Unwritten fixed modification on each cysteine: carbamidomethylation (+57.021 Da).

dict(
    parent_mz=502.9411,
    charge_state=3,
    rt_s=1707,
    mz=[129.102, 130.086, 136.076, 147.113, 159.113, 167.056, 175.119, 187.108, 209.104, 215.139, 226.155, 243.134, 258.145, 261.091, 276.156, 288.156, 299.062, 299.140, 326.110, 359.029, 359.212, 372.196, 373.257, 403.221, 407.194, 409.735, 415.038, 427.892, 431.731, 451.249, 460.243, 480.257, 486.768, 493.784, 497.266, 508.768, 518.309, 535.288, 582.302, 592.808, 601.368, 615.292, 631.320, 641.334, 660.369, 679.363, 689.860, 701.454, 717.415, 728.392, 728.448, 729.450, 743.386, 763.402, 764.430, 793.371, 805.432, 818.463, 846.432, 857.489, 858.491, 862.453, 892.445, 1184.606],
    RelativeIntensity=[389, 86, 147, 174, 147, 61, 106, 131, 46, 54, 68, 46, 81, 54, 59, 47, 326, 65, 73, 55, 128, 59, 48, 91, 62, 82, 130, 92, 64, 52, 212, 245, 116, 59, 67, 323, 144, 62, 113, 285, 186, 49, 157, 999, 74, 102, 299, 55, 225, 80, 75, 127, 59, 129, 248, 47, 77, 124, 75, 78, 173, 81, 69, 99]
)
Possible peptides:
#1 KPPPDAHYVEVVR: 0.99
Modified residues: none; Molecular formula: C69H107N19O19; Theoretical neutral mass: 1505.7991 Da; Error: +1.6 ppm; Explained intensity: 40%; Bond coverage: 9 of 12; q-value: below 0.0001; Order not fixed by the main ion series: P4-D5, V9-E10
Marked peaks: immonium Y = 136.076; y1 = 175.119; b2 = 226.155; b7^2 = 372.196; y3 = 373.257; internal PPPD = 407.194; y11^3 = 427.892; y7^2 = 451.249; y12^3 = 460.243; y8^2 = 486.768; precursor-NH3^3 = 497.266; b5 = 535.288; y10^2 = 592.808; y5 = 601.368; internal PPPDAH = 615.292; y11^2 = 641.334; y12^2 = 689.860; b7 = 743.386; y6 = 764.430; y10 = 1184.606

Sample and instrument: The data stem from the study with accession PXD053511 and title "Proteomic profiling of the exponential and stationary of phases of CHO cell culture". Biological source: Cricetulus griseus. Sample conditions: strain: CHO-K1GS (non-antibody producing); material: cell pellet; medium: CD FortiCHO with 4 mM L-glutamine; treatment: cycloheximide before harvest; dose: 100 µg/ml for 5 min; time: 96 h (exponential phase). Cleaved with trypsin. The fragmentation method was HCD, and the measurements were made on Orbitrap Eclipse.